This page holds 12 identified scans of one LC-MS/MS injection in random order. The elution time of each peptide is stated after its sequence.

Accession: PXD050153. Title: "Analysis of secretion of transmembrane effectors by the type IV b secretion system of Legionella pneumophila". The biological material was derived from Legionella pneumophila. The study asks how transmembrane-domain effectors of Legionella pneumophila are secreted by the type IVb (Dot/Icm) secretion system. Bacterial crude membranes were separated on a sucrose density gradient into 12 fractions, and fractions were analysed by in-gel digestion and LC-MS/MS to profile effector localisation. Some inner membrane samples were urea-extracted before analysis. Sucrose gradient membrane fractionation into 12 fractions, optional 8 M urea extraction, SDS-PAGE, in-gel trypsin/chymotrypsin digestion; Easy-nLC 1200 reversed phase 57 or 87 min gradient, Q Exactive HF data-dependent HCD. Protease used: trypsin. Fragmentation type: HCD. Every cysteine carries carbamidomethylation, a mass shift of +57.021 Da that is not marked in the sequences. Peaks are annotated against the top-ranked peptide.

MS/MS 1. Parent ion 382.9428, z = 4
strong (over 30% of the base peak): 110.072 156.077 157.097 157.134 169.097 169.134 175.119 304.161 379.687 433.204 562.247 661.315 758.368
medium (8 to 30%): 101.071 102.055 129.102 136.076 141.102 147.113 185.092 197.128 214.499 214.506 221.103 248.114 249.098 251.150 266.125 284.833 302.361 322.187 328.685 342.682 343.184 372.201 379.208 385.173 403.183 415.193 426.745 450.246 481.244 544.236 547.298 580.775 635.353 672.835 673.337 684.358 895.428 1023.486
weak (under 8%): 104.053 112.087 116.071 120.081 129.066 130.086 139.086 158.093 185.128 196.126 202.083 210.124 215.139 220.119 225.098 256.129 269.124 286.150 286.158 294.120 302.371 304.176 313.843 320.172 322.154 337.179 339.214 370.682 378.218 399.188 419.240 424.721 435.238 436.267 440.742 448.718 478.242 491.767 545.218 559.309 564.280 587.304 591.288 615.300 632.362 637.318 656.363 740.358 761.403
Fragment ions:
| m/z | ion |
|---|---|
| 562.247 | y4 |
| 110.072 | imm(H) |
| 758.368 | y6 |
| 169.134 | int PV-CO |
| 304.161 | y2 |
| 379.687 | y6++ |
| 175.119 | y1 |
| 169.097 | int PA |
| 661.315 | y5 |
| 433.204 | y3 |
| 157.134 | int AI-CO |
| 157.097 | a2 |
| 266.125 | int HQ |
| 141.102 | int PA-CO |
| 544.236 | y4-H2O |
| 895.428 | y7 |
| 684.358 | int PAIHQH |
| 102.055 | imm(E) |
| 580.775 | y9++ |
| 547.298 | int PAIHQ |
| 197.128 | int PV |
| 185.092 | b2 |
| 251.150 | int IH |
| 379.208 | int IHQ |
| 481.244 | y12+++ |
| 322.187 | int AIH |
| 673.337 | y11++ isotope |
| 403.183 | int HQH |
| 1023.486 | y8 |
| 672.835 | y11++ |
| 101.071 | imm(Q) |
| 450.246 | int AIHQ |
| 415.193 | y3-H2O |
| 185.128 | int AI |
| 256.129 | b3 |
| 637.318 | y10++ |
| 419.240 | int PAIH |
| 158.093 | y1-NH3 |
| 286.150 | y2-H2O |
| 322.154 | y5-H2O++ |
| 370.682 | y6-H2O++ |
| 545.218 | y4-NH3 |
| 112.087 | imm(R-NH3) |
| 740.358 | y6-H2O |
Potential peptides:
- SPAIHQHPVEEER (99%)
Elution time: 8.5 minutes

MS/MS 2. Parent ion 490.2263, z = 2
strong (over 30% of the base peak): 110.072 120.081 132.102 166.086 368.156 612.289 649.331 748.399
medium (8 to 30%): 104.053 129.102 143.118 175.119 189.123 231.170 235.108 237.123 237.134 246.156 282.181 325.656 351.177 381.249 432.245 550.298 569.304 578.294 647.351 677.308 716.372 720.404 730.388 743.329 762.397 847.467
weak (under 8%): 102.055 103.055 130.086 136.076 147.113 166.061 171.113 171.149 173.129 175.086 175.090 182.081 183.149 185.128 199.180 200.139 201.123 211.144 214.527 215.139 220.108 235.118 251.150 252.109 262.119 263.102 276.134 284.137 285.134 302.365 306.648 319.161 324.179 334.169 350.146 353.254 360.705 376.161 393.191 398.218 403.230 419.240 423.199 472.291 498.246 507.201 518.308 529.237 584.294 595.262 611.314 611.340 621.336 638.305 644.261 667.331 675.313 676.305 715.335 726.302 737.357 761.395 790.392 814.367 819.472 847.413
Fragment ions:
| m/z | ion |
|---|---|
| 120.081 | imm(F) |
| 166.086 | y1 |
| 612.289 | b5 |
| 110.072 | imm(H) |
| 104.053 | imm(M) |
| 743.329 | b6 |
| 237.134 | b2 |
| 237.123 | y2 |
| 351.177 | b3 |
| 306.648 | b5++ |
| 498.246 | b4 |
| 726.302 | b6-NH3 |
| 814.367 | b7 |
| 376.161 | int NFN |
| 715.335 | a6 |
| 595.262 | b5-NH3 |
| 507.201 | int NFNM |
| 584.294 | a5 |
Potential peptides:
- VHNFNMAF (98%)
Elution time: 30.7 minutes

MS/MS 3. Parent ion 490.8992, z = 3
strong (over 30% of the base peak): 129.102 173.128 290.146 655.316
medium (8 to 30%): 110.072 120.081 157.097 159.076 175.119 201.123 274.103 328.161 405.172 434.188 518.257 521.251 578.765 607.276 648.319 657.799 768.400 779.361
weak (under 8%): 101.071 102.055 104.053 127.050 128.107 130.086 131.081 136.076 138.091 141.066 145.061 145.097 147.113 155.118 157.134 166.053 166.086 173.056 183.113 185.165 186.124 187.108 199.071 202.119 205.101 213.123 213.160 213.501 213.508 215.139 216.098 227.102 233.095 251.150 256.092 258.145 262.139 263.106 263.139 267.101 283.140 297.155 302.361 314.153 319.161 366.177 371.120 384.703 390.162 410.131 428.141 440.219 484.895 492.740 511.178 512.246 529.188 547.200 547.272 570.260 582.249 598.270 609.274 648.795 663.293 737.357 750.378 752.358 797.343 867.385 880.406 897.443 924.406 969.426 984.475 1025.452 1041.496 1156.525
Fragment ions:
| m/z | ion |
|---|---|
| 129.102 | a2 |
| 290.146 | y2 |
| 655.316 | y5 |
| 173.128 | int VT-CO |
| 157.097 | b2 |
| 175.119 | y1 |
| 518.257 | y4 |
| 607.276 | y11++ |
| 521.251 | y9++ |
| 768.400 | y6 |
| 657.799 | y12++ |
| 201.123 | int VT |
| 159.076 | int TG |
| 405.172 | y3 |
| 110.072 | imm(H) |
| 578.765 | y10++ |
| 328.161 | y5++ |
| 274.103 | int TGD |
| 131.081 | int TG-CO |
| 897.443 | y7 |
| 258.145 | b3 |
| 1041.496 | y9 |
| 484.895 | prec-H2O+++ |
| 598.270 | y11-H2O++ |
| 256.092 | int TGD-H2O |
| 384.703 | y6++ |
| 251.150 | int IH |
| 366.177 | int HID |
| 141.066 | int TG-H2O |
| 183.113 | int VT-H2O |
| 492.740 | y8++ |
| 173.056 | int GD |
| 648.795 | b13++ |
| 984.475 | y8 |
| 127.050 | int GS-H2O |
| 512.246 | y9-H2O++ |
| 1156.525 | y10 |
| 102.055 | imm(E) |
| 440.219 | y7-H2O++ |
| 297.155 | b4-H2O |
| 145.061 | int GS |
Potential peptides:
- GVTGDGSEIHIDDR (99%)
Elution time: 17.1 minutes

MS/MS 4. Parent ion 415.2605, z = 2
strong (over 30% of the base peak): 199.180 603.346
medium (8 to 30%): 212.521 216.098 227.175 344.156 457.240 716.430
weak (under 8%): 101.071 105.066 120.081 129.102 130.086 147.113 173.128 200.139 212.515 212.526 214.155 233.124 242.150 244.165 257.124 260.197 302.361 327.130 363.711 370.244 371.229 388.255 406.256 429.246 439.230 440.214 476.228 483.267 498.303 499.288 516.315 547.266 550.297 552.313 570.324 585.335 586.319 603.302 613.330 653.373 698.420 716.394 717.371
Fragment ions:
| m/z | ion |
|---|---|
| 603.346 | y5 |
| 199.180 | a2 |
| 716.430 | y6 |
| 344.156 | int SQQ |
| 227.175 | b2 |
| 216.098 | int SQ |
| 457.240 | int LSQQ |
| 388.255 | y3 |
| 101.071 | imm(Q) |
| 371.229 | y3-NH3 |
| 260.197 | y2 |
| 147.113 | y1 |
| 698.420 | y6-H2O |
| 370.244 | y3-H2O |
| 129.102 | y1-H2O |
| 586.319 | y5-NH3 |
| 499.288 | y4-NH3 |
| 516.315 | y4 |
| 242.150 | int QL |
| 130.086 | y1-NH3 |
| 406.256 | prec-H2O++ |
| 570.324 | b5 |
| 257.124 | int QQ |
| 585.335 | y5-H2O |
| 498.303 | y4-H2O |
| 552.313 | b5-H2O |
| 214.155 | int QL-CO |
Potential peptides:
- LLSQQLK (99%)
Elution time: 15.3 minutes

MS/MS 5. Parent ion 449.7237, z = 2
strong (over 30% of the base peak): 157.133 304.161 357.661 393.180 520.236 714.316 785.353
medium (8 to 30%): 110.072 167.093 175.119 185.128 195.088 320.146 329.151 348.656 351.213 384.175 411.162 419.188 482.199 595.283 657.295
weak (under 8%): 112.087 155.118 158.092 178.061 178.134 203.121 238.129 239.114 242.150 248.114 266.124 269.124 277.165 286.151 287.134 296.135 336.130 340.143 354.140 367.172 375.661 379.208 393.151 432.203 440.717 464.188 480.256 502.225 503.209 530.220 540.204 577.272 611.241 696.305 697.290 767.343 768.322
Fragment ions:
| m/z | ion |
|---|---|
| 304.161 | y2 |
| 714.316 | y6 |
| 393.180 | y7++ |
| 520.236 | y4 |
| 785.353 | y7 |
| 357.661 | y6++ |
| 157.133 | a2 |
| 329.151 | y5++ |
| 348.656 | y6-H2O++ |
| 175.119 | y1 |
| 185.128 | b2 |
| 384.175 | y7-H2O++ |
| 110.072 | imm(H) |
| 195.088 | int GH |
| 320.146 | y5-H2O++ |
| 595.283 | b6 |
| 657.295 | y5 |
| 351.213 | a4 |
| 411.162 | int GHTD |
| 419.188 | y3 |
| 167.093 | int GH-CO |
| 440.717 | prec-H2O++ |
| 266.124 | int AGH |
| 354.140 | int HTD |
| 379.208 | b4 |
| 577.272 | b6-H2O |
| 696.305 | y6-H2O |
| 242.150 | b3 |
| 296.135 | int GHT |
| 286.151 | y2-H2O |
| 287.134 | y2-NH3 |
| 502.225 | y4-H2O |
| 767.343 | y7-H2O |
| 336.130 | int HTD-H2O |
| 367.172 | int AGHT |
| 112.087 | imm(R-NH3) |
| 239.114 | int HT |
| 480.256 | b5 |
| 158.092 | y1-NH3 |
| 697.290 | y6-NH3 |
| 503.209 | y4-NH3 |
| 768.322 | y7-NH3 |
Potential peptides:
- IAGHTDER (99%)
Elution time: 10.6 minutes

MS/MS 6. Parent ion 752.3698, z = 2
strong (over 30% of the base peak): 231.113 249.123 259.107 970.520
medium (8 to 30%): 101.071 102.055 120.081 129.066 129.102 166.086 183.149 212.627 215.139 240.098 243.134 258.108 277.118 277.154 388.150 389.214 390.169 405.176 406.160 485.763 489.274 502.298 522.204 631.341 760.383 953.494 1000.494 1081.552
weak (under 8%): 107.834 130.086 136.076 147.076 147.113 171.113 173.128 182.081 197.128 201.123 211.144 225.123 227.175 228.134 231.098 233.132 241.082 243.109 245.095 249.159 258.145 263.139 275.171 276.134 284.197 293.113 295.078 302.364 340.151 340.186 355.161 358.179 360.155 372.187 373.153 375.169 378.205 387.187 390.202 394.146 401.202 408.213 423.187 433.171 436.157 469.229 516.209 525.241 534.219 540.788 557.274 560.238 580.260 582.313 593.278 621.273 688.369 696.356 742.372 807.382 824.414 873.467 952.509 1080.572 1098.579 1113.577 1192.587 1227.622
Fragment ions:
| m/z | ion |
|---|---|
| 970.520 | y8 |
| 249.123 | a2 |
| 259.107 | b2-H2O |
| 388.150 | b3-H2O |
| 240.098 | int EQ-H2O |
| 760.383 | y6 |
| 102.055 | a1 |
| 258.108 | int EQ |
| 277.118 | b2 |
| 243.134 | int IE |
| 389.214 | y3 |
| 631.341 | y5 |
| 120.081 | imm(F) |
| 502.298 | y4 |
| 129.102 | y1-H2O |
| 101.071 | imm(Q) |
| 183.149 | int PI-CO |
| 1081.552 | y9-NH3 |
| 405.176 | int FEQ |
| 406.160 | b3 |
| 485.763 | y8++ |
| 215.139 | int IE-CO |
| 953.494 | y8-NH3 |
| 469.229 | int PIEE |
| 540.788 | y9-H2O++ |
| 147.113 | y1 |
| 873.467 | y7 |
| 340.186 | int PIE |
| 696.356 | int PIEELN |
| 582.313 | int PIEEL |
| 211.144 | int PI |
| 1227.622 | y10 |
| 516.209 | b4-H2O |
| 742.372 | y6-H2O |
| 355.161 | int EQP |
| 275.171 | y2 |
| 1098.579 | y9 |
| 372.187 | y3-NH3 |
| 258.145 | y2-NH3 |
| 952.509 | y8-H2O |
| 130.086 | y1-NH3 |
| 534.219 | b4 |
| 228.134 | int LN |
| 1080.572 | y9-H2O |
| 225.123 | int IE-H2O |
| 243.109 | int NQ |
Potential peptides:
- EFEQPIEELNQK (99%)
Elution time: 27.6 minutes

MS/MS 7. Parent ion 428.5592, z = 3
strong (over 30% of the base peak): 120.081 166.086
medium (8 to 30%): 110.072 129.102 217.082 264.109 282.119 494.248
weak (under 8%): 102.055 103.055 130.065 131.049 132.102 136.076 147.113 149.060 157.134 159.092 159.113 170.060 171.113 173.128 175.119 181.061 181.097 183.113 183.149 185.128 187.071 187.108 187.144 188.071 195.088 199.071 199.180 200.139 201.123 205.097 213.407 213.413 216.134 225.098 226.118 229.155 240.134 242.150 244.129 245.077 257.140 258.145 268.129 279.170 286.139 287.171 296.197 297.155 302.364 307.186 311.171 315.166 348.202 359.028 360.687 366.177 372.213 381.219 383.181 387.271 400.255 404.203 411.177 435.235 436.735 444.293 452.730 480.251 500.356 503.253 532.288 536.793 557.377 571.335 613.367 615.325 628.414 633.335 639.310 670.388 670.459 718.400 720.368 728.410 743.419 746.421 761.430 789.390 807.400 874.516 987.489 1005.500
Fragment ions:
| m/z | ion |
|---|---|
| 120.081 | imm(F) |
| 166.086 | y1 |
| 110.072 | imm(H) |
| 494.248 | b9-H2O++ |
| 217.082 | a2 |
| 245.077 | b2 |
| 807.400 | b7 |
| 720.368 | b6 |
| 404.203 | b7++ |
| 240.134 | int EK-H2O |
| 503.253 | b9++ |
| 435.235 | int PIHS |
| 633.335 | int PIHSPT |
| 268.129 | int SPT-H2O |
| 987.489 | b9-H2O |
| 532.288 | int PIHSP |
| 348.202 | int PIH |
| 102.055 | imm(E) |
| 360.687 | b6++ |
| 225.098 | int HS |
| 279.170 | y2 |
| 258.145 | int EK |
| 789.390 | b7-H2O |
| 1005.500 | b9 |
| 452.730 | b8++ |
| 286.139 | int SPT |
Potential peptides:
- DEKPIHSPTLF (98%)
Elution time: 27.6 minutes

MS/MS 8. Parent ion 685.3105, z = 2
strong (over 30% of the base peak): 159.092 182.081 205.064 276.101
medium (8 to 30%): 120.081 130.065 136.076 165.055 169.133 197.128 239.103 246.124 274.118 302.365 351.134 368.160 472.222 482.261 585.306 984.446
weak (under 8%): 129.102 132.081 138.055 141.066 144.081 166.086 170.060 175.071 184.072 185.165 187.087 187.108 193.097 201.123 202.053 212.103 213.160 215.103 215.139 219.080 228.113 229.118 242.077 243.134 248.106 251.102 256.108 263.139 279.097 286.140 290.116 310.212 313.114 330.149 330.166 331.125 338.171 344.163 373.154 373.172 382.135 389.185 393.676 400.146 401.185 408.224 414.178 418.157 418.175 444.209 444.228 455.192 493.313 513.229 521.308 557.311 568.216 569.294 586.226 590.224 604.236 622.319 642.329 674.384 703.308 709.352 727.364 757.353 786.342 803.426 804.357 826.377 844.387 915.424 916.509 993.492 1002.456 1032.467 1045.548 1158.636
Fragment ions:
| m/z | ion |
|---|---|
| 159.092 | imm(W) |
| 276.101 | b3 |
| 205.064 | b2 |
| 182.081 | y1 |
| 136.076 | imm(Y) |
| 472.222 | b5 |
| 274.118 | int SW |
| 585.306 | b6 |
| 368.160 | y2 |
| 482.261 | int PVIGD |
| 246.124 | int SW-CO |
| 169.133 | int PV-CO |
| 197.128 | int PV |
| 984.446 | b11-H2O |
| 310.212 | int PVI |
| 248.106 | a3 |
| 212.103 | b3-CH4SO |
| 185.165 | int VI-CO |
| 444.228 | a5 |
| 521.308 | b6-CH4SO |
| 408.224 | b5-CH4SO |
| 557.311 | a6 |
| 1002.456 | b11 |
| 213.160 | int VI |
| 141.066 | b2-CH4SO |
| 455.192 | y3 |
| 286.140 | int IGD |
| 844.387 | b9 |
| 256.108 | int SW-H2O |
| 569.294 | int PVIGDS |
| 331.125 | int GDSA |
| 373.154 | b4 |
| 826.377 | b9-H2O |
| 915.424 | b10 |
| 757.353 | b8 |
| 642.329 | b7 |
| 373.172 | int IGDS |
Potential peptides:
- M(+15.99)GAPVIGDSASWY (99%)
Elution time: 39.1 minutes

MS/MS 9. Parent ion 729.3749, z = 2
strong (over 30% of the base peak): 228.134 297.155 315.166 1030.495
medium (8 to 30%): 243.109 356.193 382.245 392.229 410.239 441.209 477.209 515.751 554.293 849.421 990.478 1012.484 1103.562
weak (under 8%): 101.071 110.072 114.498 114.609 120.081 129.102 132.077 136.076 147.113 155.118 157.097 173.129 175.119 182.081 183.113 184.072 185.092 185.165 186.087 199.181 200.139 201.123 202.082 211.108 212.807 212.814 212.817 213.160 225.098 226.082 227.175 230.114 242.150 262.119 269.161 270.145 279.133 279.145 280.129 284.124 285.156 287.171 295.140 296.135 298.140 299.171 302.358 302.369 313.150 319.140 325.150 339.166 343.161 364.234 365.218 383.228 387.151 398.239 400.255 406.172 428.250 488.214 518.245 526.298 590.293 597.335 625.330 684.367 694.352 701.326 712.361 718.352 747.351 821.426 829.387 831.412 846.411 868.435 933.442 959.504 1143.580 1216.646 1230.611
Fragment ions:
| m/z | ion |
|---|---|
| 1030.495 | y9 |
| 297.155 | b3-H2O |
| 315.166 | b3 |
| 228.134 | b2 |
| 410.239 | b4-H2O |
| 477.209 | y4 |
| 441.209 | int PSQQ |
| 515.751 | y9++ |
| 1012.484 | y9-H2O |
| 554.293 | int PSQQI |
| 590.293 | y5 |
| 211.108 | b2-NH3 |
| 319.140 | y2 |
| 173.129 | int SI-CO |
| 400.255 | a4 |
| 933.442 | y8 |
| 625.330 | int PSQQIA |
| 183.113 | int SI-H2O |
| 1230.611 | y11 |
| 406.172 | y3 |
| 110.072 | imm(H) |
| 298.140 | b3-NH3 |
| 202.082 | int NS |
| 200.139 | a2 |
| 287.171 | a3 |
| 313.150 | int PSQ |
| 225.098 | int SH |
| 184.072 | int NS-H2O |
| 718.352 | y6 |
| 185.092 | int PS |
| 1143.580 | y10 |
| 136.076 | imm(Y) |
| 295.140 | int PSQ-H2O |
| 201.123 | int SI |
| 701.326 | y6-NH3 |
| 846.411 | y7 |
| 428.250 | b4 |
| 157.097 | int PS-CO |
| 829.387 | y7-NH3 |
| 101.071 | imm(Q) |
| 242.150 | int QI |
| 296.135 | int ASH |
| 182.081 | y1 |
Potential peptides:
- LNSIPSQQIASHY (99%)
Elution time: 24.6 minutes

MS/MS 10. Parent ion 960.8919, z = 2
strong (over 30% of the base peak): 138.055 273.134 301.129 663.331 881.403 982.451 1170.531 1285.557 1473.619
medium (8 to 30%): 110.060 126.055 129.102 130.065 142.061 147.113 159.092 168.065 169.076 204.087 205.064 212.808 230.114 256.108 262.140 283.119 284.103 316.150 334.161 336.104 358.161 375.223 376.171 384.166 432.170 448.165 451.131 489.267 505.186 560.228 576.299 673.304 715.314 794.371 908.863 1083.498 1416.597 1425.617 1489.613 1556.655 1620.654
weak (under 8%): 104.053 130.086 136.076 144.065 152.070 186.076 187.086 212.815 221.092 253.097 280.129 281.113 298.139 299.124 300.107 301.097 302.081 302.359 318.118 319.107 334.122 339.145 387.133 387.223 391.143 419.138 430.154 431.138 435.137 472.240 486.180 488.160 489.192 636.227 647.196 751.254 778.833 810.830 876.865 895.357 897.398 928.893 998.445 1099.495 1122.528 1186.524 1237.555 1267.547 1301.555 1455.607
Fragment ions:
| m/z | ion |
|---|---|
| 273.134 | a2 |
| 301.129 | b2 |
| 1473.619 | y14 |
| 663.331 | y6 |
| 1285.557 | y12 |
| 1170.531 | y11 |
| 881.403 | y8 |
| 982.451 | y9 |
| 448.165 | b3 |
| 262.140 | y2 |
| 159.092 | imm(W) |
| 1083.498 | y10 |
| 1620.654 | y15 |
| 384.166 | b3-CH4SO |
| 576.299 | y5 |
| 284.103 | b2-NH3 |
| 505.186 | b4 |
| 794.371 | y7 |
| 1556.655 | y15-CH4SO |
| 489.267 | y4 |
| 147.113 | y1 |
| 451.131 | int M(+15.99)GMD |
| 1416.597 | y13 |
| 129.102 | y1-H2O |
| 283.119 | b2-H2O |
| 375.223 | y3 |
| 336.104 | int M(+15.99)GM |
| 205.064 | int M(+15.99)G |
| 104.053 | imm(M) |
| 636.227 | b5 |
| 928.893 | prec-CH4SO++ |
| 488.160 | b4-NH3 |
| 430.154 | b3-H2O |
| 130.086 | y1-NH3 |
| 1455.607 | y14-H2O |
| 810.830 | y15++ |
| 431.138 | b3-NH3 |
| 751.254 | b6 |
| 1267.547 | y12-H2O |
| 334.122 | int WM(+15.99) |
| 391.143 | int WM(+15.99)G |
| 778.833 | y15-CH4SO++ |
| 472.240 | y4-NH3 |
| 895.357 | y16-NH3++ |
Potential peptides:
- NWM(+15.99)GMDSTTSMSSNLDK (99%)
Elution time: 26.9 minutes

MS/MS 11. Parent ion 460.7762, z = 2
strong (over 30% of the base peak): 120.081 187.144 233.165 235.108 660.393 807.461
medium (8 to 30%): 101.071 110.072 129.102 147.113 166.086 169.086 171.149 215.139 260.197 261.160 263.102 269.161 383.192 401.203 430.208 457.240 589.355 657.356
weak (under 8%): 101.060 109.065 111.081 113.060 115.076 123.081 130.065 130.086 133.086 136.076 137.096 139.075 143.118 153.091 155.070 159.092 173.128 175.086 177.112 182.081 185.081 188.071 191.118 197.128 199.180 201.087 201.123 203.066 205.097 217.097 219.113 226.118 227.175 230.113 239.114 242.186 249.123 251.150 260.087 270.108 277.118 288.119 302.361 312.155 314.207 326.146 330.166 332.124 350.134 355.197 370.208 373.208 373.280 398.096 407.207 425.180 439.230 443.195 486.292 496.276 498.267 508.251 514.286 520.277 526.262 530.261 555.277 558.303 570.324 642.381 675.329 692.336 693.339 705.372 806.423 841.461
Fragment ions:
| m/z | ion |
|---|---|
| 120.081 | imm(F) |
| 660.393 | y6 |
| 233.165 | a2 |
| 807.461 | y7 |
| 261.160 | b2 |
| 260.197 | y2 |
| 589.355 | y5 |
| 129.102 | y1-H2O |
| 147.113 | y1 |
| 401.203 | int AESL |
| 288.119 | int AES |
| 173.128 | int SL-CO |
| 201.123 | int SL |
| 130.086 | y1-NH3 |
| 270.108 | int AES-H2O |
| 219.113 | int FA |
| 201.087 | int AE |
| 373.280 | y3 |
| 191.118 | int FA-CO |
| 330.166 | int ESL |
| 642.381 | y6-H2O |
| 312.155 | int ESL-H2O |
| 314.207 | int SLL |
| 199.180 | int LL-CO |
| 242.186 | y2-H2O |
| 227.175 | int LL |
| 530.261 | b5-H2O |
Potential peptides:
- LFAESLLK (99%)
Elution time: 33.7 minutes

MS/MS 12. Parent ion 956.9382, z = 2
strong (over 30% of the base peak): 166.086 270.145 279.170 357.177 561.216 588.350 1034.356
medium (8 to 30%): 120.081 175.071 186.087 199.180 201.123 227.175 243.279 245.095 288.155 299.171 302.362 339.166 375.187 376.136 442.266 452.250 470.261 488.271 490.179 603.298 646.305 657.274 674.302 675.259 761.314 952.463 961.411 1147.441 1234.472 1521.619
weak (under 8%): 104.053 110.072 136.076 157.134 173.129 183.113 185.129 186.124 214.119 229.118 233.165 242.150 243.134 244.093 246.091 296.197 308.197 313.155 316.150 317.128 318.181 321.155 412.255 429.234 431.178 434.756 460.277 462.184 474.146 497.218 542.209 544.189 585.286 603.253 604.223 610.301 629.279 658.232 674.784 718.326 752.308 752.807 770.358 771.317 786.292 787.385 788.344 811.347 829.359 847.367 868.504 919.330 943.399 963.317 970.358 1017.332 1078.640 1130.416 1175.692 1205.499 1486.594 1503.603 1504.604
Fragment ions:
| m/z | ion |
|---|---|
| 279.170 | y2 |
| 357.177 | b4-H2O |
| 561.216 | int PM(+15.99)MNA |
| 270.145 | b3-H2O |
| 166.086 | y1 |
| 470.261 | b5-H2O |
| 490.179 | int NPM(+15.99)M |
| 375.187 | b4 |
| 120.081 | imm(F) |
| 961.411 | b9 |
| 674.302 | int PM(+15.99)MNAI |
| 288.155 | b3 |
| 299.171 | int NAI |
| 1521.619 | b14 |
| 952.463 | y8 |
| 488.271 | b5 |
| 376.136 | int PM(+15.99)M |
| 603.298 | b6 |
| 175.071 | b2 |
| 943.399 | b9-H2O |
| 1205.499 | b11 |
| 460.277 | a5 |
| 316.150 | int SID |
| 847.367 | b8 |
| 829.359 | b8-H2O |
| 104.053 | imm(M) |
| 317.128 | int MNA |
| 429.234 | int LSID |
| 1504.604 | b14-NH3 |
| 431.178 | int SIDD |
| 718.326 | b7 |
| 585.286 | b6-H2O |
| 474.146 | int DDEN |
| 1503.603 | b14-H2O |
| 412.255 | int NAIL |
Potential peptides:
- SSLSIDDENPM(+15.99)MNAILF (98%)
Elution time: 49.8 minutes